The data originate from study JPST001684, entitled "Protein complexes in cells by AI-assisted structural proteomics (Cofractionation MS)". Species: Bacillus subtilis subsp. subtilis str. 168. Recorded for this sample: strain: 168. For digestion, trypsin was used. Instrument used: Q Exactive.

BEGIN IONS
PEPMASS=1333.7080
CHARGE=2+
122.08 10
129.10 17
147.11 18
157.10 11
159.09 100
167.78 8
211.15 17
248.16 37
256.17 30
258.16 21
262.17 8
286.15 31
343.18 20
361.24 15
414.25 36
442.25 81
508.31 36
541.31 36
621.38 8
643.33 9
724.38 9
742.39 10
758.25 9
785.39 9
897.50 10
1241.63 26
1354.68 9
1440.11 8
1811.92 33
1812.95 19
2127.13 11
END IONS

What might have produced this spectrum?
{"VGVWVGSGIGGLETLESQFEIFLTK": "99%"}

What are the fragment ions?
159.09 = imm(W); 442.25 = b4; 248.16 = y2; 414.25 = a4; 541.31 = b5; 508.31 = y4; 1811.92 = y16; 286.15 = internal VW; 256.17 = b3; 1241.63 = y10; 258.16 = internal VW-CO; 343.18 = internal GVW; 147.11 = y1; 129.10 = a2; 361.24 = y3; 157.10 = b2; 742.39 = b8; 897.50 = y7; 724.38 = b8-H2O

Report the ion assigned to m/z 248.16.
The ion observed at m/z 248.16 is y2. It represents the last 2 residues (TK), charge 1+.